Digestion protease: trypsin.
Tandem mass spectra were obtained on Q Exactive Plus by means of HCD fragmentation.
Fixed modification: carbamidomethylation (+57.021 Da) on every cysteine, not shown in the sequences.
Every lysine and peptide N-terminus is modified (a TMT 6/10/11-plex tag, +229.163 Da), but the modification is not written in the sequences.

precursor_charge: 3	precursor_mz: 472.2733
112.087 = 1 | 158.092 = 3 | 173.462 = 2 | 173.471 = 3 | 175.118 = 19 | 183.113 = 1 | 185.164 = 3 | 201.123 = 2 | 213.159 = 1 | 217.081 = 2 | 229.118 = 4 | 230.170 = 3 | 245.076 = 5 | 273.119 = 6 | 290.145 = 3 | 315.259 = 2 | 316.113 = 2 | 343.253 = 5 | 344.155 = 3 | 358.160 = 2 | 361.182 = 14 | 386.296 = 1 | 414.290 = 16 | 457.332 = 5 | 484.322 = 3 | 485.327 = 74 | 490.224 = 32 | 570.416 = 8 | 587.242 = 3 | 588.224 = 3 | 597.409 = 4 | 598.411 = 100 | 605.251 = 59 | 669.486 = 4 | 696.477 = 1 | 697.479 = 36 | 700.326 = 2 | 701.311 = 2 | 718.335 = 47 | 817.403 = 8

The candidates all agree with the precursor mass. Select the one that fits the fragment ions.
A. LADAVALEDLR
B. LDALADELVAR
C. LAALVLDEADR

The answer is C. A count of matched b and y ions gives 3 for A, 2 for B and 12 for C.

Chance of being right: 0.99
What each peak is: 175.12 y1 +R, 290.15 y2 +D, 361.18 y3 +A, 490.22 y4 +E, 605.25 y5 +D, 718.34 y6 +L, 817.40 y7 +V, 343.25 b1 +L, 414.29 b2 +A, 485.33 b3 +A, 598.41 b4 +L, 697.48 b5 +V, 158.09 y1-NH3, 273.12 y2-NH3, 344.16 y3-NH3, 587.24 y5-H2O, 588.22 y5-NH3, 700.33 y6-H2O, 701.31 y6-NH3, 315.26 a1, 386.30 a2, 457.33 a3, 570.42 a4, 669.49 a5, 185.16 LV-CO internal, 201.12 LD-CO internal, 213.16 LV internal, 217.08 DE-CO internal, 229.12 LD internal, 245.08 DE internal, 316.11 DEA internal, 358.16 LDE internal, 112.09 Imm-R-NH3, 230.17 tag ion